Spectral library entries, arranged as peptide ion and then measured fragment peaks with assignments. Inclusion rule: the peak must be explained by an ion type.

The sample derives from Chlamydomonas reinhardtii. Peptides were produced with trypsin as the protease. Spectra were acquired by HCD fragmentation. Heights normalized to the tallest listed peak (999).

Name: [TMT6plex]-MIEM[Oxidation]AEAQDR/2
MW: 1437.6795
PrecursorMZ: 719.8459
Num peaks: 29
112.087 35 imm(R-NH3)
158.092 43 y1-NH3
175.118 311 y1
230.169 239 whole tag
273.118 11 y2-NH3
290.144 10 y2
333.214 75 a1
361.209 188 b1
446.297 55 a2
474.293 105 b2
489.239 111 y4
575.341 90 a3
603.335 105 b3
618.283 13 y5
671.309 11 y6-H2O
686.372 83 b4-CH4SO
687.844 999 parent-CH4SO 2+
689.319 40 y6
750.367 14 b4
757.409 52 b5-CH4SO
772.356 103 y7-CH4SO
821.405 12 b5
886.450 131 b6-CH4SO
901.397 83 y8-CH4SO
950.449 13 b6
957.488 41 b7-CH4SO
1014.479 119 y9-CH4SO
1085.550 10 b8-CH4SO
1200.566 70 b9-CH4SO
Assignment confidence: confident, 99%